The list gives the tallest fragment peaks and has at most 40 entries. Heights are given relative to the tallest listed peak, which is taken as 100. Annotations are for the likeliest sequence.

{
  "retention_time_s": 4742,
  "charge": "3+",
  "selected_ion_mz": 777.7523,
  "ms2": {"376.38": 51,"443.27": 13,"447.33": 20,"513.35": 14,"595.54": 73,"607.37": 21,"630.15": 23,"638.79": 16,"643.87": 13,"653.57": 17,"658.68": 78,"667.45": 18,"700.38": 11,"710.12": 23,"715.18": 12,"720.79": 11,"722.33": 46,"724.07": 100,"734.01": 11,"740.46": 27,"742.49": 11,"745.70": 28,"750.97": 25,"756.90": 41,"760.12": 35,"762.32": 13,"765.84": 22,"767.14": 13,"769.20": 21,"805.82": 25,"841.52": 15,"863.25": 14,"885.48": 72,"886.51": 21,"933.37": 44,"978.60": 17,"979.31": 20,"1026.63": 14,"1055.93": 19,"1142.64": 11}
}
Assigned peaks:
ion	m/z
y1	376.38
y5(2+)	443.27
y2	447.33
b3	513.35
b9(2+)	595.54
y3	607.37
b10(2+)	638.79
y9(2+)	653.57
b11-H2O(2+)	658.68
b11(2+)	667.45
b12-H2O(2+)	715.18
y4	722.33
b12(2+)	724.07
b5	740.46
y11(2+)	745.70
b13(2+)	805.82
b6	841.52
b14(2+)	863.25
y5	885.48
y5+i	886.51
b16(2+)	978.60
b8	1026.63
y8	1142.64
Ranking:
* [TMT6plex]-LAVGK[Acetyl]TGQYSGIYDC[Carbamidomethyl]AK[TMT6plex] (confidence 99%)
Calculated monoisotopic mass: 2330.2346 Da
Share of listed intensity explained: 67%
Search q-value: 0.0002
Protein match: Mitochondrial adenyl nucleotide antiporter SLC25A24 (SLC25A24, Q6NUK1)
Location: 316-332
Residues the ladder does not order: L1-V3, G4-K5, G7-Q8

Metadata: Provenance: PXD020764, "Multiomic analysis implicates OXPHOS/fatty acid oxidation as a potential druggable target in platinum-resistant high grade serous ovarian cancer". Sample from Homo sapiens. Recorded for this sample: material: cells; health: high grade serous ovarian cancer; extract: acetyl-lysine peptide enrichment (acetylome); multiplexed conditions: cell line pairs (platinum-sensitive and resistant), carboplatin 8 h, 24 h or vehicle, plus bridge channel. Digestion protease: trypsin. Note that the data were acquired on Orbitrap Fusion with CID fragmentation. Fragment m/z values are accurate only to about 0.5.